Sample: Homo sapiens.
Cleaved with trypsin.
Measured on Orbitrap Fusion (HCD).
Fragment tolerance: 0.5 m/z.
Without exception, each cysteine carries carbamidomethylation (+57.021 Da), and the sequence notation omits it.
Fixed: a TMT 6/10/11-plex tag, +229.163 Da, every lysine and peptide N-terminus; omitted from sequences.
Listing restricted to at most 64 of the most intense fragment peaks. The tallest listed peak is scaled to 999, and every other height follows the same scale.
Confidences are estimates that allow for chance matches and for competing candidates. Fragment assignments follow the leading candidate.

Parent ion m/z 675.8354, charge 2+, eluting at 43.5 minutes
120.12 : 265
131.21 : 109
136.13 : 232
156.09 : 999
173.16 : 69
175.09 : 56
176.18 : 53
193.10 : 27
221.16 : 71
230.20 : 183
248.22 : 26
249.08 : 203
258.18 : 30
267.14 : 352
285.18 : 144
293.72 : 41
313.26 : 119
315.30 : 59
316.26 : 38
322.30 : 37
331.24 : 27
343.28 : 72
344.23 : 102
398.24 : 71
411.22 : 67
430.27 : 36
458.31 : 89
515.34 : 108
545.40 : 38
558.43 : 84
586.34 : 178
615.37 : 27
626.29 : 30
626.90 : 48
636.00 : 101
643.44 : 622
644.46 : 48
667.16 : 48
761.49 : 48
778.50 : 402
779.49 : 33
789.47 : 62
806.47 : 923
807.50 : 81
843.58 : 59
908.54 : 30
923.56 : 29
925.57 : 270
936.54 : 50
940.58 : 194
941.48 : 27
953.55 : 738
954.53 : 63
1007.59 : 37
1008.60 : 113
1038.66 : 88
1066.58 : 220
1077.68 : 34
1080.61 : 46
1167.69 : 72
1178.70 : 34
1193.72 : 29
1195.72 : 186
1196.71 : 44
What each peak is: 156.09 (y1 +H); 285.18 (y2 +E); 398.24 (y3 +L); 545.40 (y4 +F); 1007.59 (y9); 344.23 (b1 +N); 458.31 (b2 +N); 515.34 (b3 +G); 586.34 (b4 +A); 643.44 (b5 +G); 806.47 (b6 +Y); 953.55 (b7 +F); 1066.58 (b8 +L); 1195.72 (b9 +E); 267.14 (y2-H2O); 626.29 (b5-NH3); 789.47 (b6-NH3); 936.54 (b7-NH3); 1178.70 (b9-NH3); 430.27 (a2); 558.43 (a4); 615.37 (a5); 778.50 (a6); 925.57 (a7); 1038.66 (a8); 1167.69 (a9); 120.12 (imm(F)); 136.13 (imm(Y)); 644.46 (b5 isotope); 807.50 (b6 isotope); 954.53 (b7 isotope); 1196.71 (b9 isotope)
Assignment: NNGAGYFLEH 0.99
PTMs: only the fixed ones
Share of listed intensity explained: 76%
Bond coverage: 9 of 9
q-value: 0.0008
From protein: Cytochrome b-c1 complex subunit 1, mitochondrial (UQCRC1, P31930)
Position in protein: 86-95
Organism: Homo sapiens
Order not fixed by the main ion series: none